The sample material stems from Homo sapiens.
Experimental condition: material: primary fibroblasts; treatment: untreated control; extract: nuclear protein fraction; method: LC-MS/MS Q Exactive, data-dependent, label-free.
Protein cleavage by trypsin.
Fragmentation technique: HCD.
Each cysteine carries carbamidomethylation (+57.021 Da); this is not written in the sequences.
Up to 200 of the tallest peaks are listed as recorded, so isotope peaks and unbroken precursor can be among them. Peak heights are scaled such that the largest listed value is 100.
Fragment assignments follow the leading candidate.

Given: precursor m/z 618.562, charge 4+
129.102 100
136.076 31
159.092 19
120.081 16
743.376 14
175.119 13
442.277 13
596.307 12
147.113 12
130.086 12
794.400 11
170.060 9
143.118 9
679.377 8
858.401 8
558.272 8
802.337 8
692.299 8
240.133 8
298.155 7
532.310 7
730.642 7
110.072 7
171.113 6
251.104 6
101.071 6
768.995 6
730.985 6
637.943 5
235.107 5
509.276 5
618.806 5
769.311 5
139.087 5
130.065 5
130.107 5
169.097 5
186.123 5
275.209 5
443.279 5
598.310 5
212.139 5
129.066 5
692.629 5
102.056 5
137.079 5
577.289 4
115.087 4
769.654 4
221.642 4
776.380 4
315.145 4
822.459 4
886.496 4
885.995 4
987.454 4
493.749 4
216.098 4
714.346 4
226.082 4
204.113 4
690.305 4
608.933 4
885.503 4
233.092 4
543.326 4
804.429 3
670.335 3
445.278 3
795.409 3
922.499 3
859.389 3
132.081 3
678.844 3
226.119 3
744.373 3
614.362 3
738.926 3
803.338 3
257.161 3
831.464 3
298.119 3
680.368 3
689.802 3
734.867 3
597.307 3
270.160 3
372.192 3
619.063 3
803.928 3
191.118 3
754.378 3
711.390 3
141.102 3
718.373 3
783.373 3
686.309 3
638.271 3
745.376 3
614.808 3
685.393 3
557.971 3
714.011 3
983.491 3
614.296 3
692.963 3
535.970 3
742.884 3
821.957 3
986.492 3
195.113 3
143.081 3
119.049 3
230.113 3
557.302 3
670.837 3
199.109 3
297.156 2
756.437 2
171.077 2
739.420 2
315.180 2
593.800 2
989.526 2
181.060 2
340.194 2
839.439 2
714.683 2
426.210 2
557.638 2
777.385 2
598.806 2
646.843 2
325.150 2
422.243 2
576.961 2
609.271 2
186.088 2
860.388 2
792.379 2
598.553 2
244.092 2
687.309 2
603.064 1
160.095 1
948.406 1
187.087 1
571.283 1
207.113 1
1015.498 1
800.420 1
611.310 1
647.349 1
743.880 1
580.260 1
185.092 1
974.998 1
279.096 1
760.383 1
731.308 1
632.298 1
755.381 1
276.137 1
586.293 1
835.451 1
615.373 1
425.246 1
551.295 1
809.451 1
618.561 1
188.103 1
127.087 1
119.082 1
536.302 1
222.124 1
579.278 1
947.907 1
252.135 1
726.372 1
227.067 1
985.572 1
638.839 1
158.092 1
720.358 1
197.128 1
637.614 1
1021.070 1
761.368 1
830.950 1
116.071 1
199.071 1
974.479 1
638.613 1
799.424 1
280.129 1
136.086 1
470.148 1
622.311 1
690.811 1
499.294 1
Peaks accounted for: 147.113 = y1 +K; 275.209 = y2 +K; 422.243 = y3 +M(ox); 509.276 = y4 +S; 596.307 = y5 +S; 743.376 = y6 +F; 372.192 = y6²⁺; 858.401 = y7 +D; 986.492 = y8 +K; 493.749 = y8²⁺; 614.808 = y10²⁺ +LE; 742.884 = y12²⁺ +KQ; 835.451 = y14²⁺ +GK; 557.302 = y14³⁺; 315.180 = b2 +KW; 158.092 = b2²⁺; 222.124 = b3²⁺ +Q; 558.272 = b4 +D; 802.337 = b6 +ED; 987.454 = b8 +GK; 622.311 = b10²⁺ +KQ; 678.844 = b11²⁺ +L; 576.961 = b14³⁺ +EKD; 129.102 = y1-H2O; 130.086 = y1-NH3; 445.278 = y4-CH4SO; 532.310 = y5-CH4SO; 579.278 = y5-NH3; 679.377 = y6-CH4SO; 340.194 = y6-CH4SO²⁺; 794.400 = y7-CH4SO; 922.499 = y8-CH4SO; 298.155 = b2-NH3; 426.210 = b3-NH3; 670.335 = b11-NH3²⁺; 618.561 = p⁴⁺; 442.277 = internal-GKKQ; 101.071 = imm Q; 102.056 = imm E; 120.081 = imm F; 159.092 = imm W; 130.107 = y1-H2O iso1; 160.095 = imm W iso1; 443.279 = internal-GKKQ iso1; 557.638 = y14³⁺ iso1; 557.971 = y14³⁺ iso2; 597.307 = y5 iso1; 670.837 = b11-NH3²⁺ iso1; 744.373 = y6 iso1; 745.376 = y6 iso2; 795.409 = y7-CH4SO iso1; 803.338 = b6 iso1
Sequence: KWQDEDGKKQLEKDFSSM(ox)KK (secure)
PTMs: oxidation on M18 | Formula: C107H171N29O36S | Bonds covered: 15 of 19 | From protein: Large ribosomal subunit protein uL3 (RPL3, P39023) | Protein positions: 136-155 | Species: Homo sapiens | Precursor neutral mass: 2470.219 Da